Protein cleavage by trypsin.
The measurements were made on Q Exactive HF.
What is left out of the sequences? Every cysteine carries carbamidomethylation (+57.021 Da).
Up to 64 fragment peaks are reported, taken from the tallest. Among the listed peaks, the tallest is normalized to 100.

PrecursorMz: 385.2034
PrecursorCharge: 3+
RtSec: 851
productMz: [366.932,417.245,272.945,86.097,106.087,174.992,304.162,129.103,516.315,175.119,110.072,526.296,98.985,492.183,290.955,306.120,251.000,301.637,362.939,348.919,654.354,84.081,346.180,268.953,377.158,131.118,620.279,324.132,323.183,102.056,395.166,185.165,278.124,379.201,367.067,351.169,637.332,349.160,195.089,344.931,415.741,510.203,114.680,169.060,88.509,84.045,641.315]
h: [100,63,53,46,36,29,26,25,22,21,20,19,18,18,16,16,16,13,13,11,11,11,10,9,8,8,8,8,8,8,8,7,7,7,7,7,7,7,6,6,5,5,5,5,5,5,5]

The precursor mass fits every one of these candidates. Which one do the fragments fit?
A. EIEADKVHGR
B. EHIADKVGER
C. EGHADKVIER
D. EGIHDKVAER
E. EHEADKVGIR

Answer C: EGHADKVIER. b and y ions that find a matching peak: 1 for A, 2 for B, 8 for C, 2 for D and 1 for E.

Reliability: secure
Marked peaks:
417.245	y3+
86.097	imm(L/I)
304.162	y2+
516.315	y4+
175.119	y1+
110.072	imm(H)
492.183	b5-H2O+
306.120	b3-H2O+
84.081	imm(K-NH3)
377.158	b4-H2O+
620.279	b6-H2O+
324.132	b3+
323.183	y8+++
102.056	a1+
395.166	b4+
379.201	precursor-H2O+++
415.741	y7++
510.203	b5+
169.060	b2-H2O+
84.045	imm(E-H2O)